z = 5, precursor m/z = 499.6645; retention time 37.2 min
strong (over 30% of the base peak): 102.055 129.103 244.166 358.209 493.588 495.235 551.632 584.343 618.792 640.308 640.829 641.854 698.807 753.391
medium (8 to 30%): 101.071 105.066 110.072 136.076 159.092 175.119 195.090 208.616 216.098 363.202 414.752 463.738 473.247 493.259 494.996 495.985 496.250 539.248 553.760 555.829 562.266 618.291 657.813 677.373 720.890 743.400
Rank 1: QTKPPASESQSADGPVDKDAIKPK
Posterior probability: 90%
Next best: -
Elemental formula: C106H176N30O39
Calculated mass: 2493.2711 Da
Precursor error: +6.0 ppm
Bond coverage: 8 of 23
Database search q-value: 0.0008
Measured neutral mass: 2493.286 Da
Order not fixed by the main ion series: Q1-K3, P4-S9, P15-K22, P23-K24
Peak assignments:
* 129.10 = y1-H2O+
* 641.85 = y12++
* 584.34 = y11++
* 358.21 = b3+
* 244.17 = y2+
* 102.06 = E immonium
* 720.89 = y14++
* 101.07 = a1+
* 555.83 = y10++
* 677.37 = y13++
* 463.74 = b9++

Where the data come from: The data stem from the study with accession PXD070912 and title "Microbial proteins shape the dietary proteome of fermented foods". Sample details: material: tempeh; extract: SDS lysate, S-Trap tryptic peptides. Cleavage enzyme: trypsin. Spectra were recorded on Orbitrap Exploris 480 using HCD fragmentation.